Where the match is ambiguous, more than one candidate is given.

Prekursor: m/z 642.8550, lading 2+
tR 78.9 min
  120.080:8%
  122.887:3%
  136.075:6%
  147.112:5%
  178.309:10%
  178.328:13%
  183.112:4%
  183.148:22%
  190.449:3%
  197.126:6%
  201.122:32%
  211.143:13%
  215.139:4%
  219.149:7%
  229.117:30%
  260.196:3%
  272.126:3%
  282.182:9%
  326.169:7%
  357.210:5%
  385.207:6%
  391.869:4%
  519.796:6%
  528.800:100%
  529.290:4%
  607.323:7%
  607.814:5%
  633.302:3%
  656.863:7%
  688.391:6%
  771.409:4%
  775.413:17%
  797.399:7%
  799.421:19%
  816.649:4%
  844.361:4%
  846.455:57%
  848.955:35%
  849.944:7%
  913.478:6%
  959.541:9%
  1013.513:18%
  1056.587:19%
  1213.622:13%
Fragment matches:
| m/z | ion |
|---|---|
| 147.112 | y1 |
| 183.148 | int. PI-CO |
| 201.122 | a2 |
| 211.143 | int. PI |
| 229.117 | b2 |
| 260.196 | y2 |
| 282.182 | int. PIA |
| 326.169 | b3 |
| 519.796 | y10-H2O^2 |
| 528.800 | y10^2 |
| 688.391 | y6 |
| 775.413 | y7 |
| 846.455 | y8 |
| 959.541 | y9 |
| 1056.587 | y10 |
Sequences that fit:
- LDPIASLDAELK: secure, 99%
Elemental formula: C57H97N13O20; Monoisotopic mass: 1283.6973 Da; Error: -1.4 ppm; Explained intensity: 60%; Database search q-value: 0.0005; Observed mass: 1283.695 Da

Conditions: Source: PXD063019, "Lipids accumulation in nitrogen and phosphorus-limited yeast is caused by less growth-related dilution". The study covers Yarrowia lipolytica and Rhodotorula toruloides. Recorded for this sample: strain: IFO0880; material: cells; method: label-free data-dependent acquisition, Orbitrap Fusion Lumos. The protein sample was treated with trypsin for digestion. The peptide ions were fragmented by HCD.